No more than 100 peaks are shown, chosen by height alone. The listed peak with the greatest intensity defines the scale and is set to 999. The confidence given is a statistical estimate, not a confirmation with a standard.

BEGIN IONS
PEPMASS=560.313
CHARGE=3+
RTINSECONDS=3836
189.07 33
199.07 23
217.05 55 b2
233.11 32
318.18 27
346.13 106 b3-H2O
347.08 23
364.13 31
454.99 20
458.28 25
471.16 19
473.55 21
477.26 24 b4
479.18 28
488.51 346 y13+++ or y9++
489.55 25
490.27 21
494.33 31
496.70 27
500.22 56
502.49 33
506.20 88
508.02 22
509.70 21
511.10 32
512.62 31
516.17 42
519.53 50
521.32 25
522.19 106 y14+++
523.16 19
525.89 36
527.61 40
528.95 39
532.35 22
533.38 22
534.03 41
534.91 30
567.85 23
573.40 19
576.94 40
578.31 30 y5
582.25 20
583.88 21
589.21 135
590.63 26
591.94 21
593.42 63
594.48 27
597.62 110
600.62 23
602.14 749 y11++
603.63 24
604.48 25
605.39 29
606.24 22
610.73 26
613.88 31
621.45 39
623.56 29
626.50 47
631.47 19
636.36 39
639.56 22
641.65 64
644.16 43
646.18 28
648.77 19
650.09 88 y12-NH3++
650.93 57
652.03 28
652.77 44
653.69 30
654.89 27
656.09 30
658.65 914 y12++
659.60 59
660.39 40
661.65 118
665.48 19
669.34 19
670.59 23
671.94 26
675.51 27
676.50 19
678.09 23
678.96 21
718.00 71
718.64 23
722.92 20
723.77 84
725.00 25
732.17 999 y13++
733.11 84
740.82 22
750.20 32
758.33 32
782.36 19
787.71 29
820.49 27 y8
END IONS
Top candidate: DTFIILRGGKKGPNY
ID confidence: high
Alternatives: none in contention
Modified residues: none | Molecular formula: C77H123N21O21 | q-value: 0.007 | Order not shown by the fragments: I5-R7, G8-K10, K11-Y15

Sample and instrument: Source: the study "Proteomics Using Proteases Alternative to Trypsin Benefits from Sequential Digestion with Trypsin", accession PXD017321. Sampled organism(s): Schizosaccharomyces pombe OY26. Conditions of this sample: strain: oy26; material: whole cell lysate; extract: in-gel digest with AspN. Proteolysis was carried out with Asp-N. Fragmentation: CID; instrument: LTQ Orbitrap Elite. The fragment scans are low resolution (about ±0.5 m/z).